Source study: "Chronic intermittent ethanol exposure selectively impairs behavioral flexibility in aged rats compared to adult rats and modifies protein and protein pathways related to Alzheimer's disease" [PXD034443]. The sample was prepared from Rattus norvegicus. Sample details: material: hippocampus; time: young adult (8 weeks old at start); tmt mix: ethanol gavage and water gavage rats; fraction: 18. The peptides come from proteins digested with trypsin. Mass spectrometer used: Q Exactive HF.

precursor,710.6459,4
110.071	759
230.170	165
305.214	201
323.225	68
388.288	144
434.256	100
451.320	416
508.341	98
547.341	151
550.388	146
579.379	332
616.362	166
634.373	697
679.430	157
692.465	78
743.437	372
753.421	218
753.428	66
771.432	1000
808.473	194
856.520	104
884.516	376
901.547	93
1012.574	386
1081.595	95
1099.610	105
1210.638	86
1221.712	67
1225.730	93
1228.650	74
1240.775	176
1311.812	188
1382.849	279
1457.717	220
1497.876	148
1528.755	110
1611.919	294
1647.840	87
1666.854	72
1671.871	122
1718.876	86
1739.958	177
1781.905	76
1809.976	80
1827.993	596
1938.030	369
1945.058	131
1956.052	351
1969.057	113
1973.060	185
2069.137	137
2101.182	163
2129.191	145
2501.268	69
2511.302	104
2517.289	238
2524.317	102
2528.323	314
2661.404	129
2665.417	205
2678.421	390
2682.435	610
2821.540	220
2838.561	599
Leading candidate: [+304.2071]-ELSHLQSENDAAK[+304.2071]EEVK[+304.2071] (99%)
Modified residues: a TMTpro tag on the N-terminus, a TMTpro tag on K13 and a TMTpro tag on K17 | Chemical formula: C104[13C]21H206N26[15N]6O41 | Precursor mass error: +0.0 ppm | Share of listed intensity explained: 61% | Cleavages seen: 16 of 16 | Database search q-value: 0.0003 | Protein: Kinesin heavy chain isoform 5A (Kif5a, Q6QLM7) | Location: 469-485 | Protein's organism: Rattus norvegicus
Annotated peaks: b4 at 771.432; immonium H at 110.071; b3 at 634.373; y11 at 1827.993; y1 at 451.320; b6 at 1012.574; b5 at 884.516; a4 at 743.437; y12-H2O at 1938.030; y12 at 1956.052; y9 at 1611.919; y7 at 1382.849; b10 at 1457.717; b4-H2O at 753.421; whole tag at 305.214; y4 at 808.473; y6 at 1311.812; y5 at 1240.775; b3-H2O at 616.362; y3 at 679.430; b2 at 547.341; y8 at 1497.876; y2 at 550.388; y13 at 2069.137; b11 at 1528.755; b7 at 1099.610; a5 at 856.520; b1 at 434.256; b7-H2O at 1081.595; b8-H2O at 1210.638; y11-H2O at 1809.976; b8 at 1228.650